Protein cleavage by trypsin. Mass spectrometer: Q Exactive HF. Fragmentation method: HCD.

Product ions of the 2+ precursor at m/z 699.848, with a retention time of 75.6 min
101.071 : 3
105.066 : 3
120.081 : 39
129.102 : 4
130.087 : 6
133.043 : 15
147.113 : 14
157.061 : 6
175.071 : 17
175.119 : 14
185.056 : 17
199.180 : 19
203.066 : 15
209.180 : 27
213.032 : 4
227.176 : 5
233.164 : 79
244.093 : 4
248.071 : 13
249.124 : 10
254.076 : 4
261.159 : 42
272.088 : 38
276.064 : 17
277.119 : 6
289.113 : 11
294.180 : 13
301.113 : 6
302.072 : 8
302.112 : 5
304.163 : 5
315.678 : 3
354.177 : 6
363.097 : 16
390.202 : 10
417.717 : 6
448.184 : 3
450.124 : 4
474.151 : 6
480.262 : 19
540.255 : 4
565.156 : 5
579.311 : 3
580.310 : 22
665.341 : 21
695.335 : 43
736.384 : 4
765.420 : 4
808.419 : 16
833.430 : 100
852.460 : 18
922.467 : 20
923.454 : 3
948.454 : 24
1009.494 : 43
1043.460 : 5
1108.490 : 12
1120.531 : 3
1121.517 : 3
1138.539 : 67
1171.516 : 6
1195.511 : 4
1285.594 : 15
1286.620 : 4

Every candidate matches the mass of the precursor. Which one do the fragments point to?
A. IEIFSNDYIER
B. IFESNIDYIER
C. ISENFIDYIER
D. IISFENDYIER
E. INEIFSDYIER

B fits best. Counting the matched b and y ions gives 6 for A, 11 for B, 6 for C, 6 for D and 5 for E.

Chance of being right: 0.99
Interpreted peaks:
175.119,y1 +R
304.163,y2 +E
580.310,y4 +YI
695.335,y5 +D
808.419,y6 +I
922.467,y7 +N
1009.494,y8 +S
1138.539,y9 +E
1285.594,y10 +F
261.159,b2 +IF
390.202,b3 +E
1120.531,y9-H2O
1121.517,y9-NH3
233.164,a2
249.124,int. FE-CO
277.119,int. FE
120.081,Imm-F